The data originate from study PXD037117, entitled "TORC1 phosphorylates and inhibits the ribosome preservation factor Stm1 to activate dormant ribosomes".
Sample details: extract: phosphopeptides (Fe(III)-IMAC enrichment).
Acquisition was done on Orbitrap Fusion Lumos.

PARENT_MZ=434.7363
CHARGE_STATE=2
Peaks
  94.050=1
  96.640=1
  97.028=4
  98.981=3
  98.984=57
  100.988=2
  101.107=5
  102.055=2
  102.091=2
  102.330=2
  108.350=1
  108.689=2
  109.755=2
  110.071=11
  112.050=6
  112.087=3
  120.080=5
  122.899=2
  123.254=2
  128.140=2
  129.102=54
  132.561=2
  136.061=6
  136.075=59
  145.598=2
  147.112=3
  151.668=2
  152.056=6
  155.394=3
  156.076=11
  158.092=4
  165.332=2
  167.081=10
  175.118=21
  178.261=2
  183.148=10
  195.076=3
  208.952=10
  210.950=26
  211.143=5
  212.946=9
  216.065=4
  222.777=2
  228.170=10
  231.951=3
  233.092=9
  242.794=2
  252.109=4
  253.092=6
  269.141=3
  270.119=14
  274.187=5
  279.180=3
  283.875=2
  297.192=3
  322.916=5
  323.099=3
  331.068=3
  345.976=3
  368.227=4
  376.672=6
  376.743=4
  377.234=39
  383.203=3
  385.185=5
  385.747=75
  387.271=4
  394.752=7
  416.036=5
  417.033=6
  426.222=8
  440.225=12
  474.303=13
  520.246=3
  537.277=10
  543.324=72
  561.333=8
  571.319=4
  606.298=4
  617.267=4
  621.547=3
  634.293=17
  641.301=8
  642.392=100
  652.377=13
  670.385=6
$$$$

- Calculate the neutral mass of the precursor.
  From (m/z − 1.00728) × 2 we get 867.458 Da.

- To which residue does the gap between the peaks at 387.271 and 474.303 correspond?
  The gap equals 87.032 and corresponds to serine (S), which has a residue mass of 87.032.

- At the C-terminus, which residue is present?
  Arginine, i.e. R.

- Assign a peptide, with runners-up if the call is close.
    KVS(ph)SLVR | 0.99

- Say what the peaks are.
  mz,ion
101.107,a1
112.087,Imm-R-NH3
158.092,y1-NH3
175.118,y1
211.143,b2-NH3
228.170,b2
233.092,b4-NH3++
274.187,y2
297.192,b3-H3PO4
385.747,precursor-H3PO4++
387.271,y3
426.222,precursor-NH3++
474.303,y4
543.324,y5-H3PO4
641.301,y5
642.392,y6-H3PO4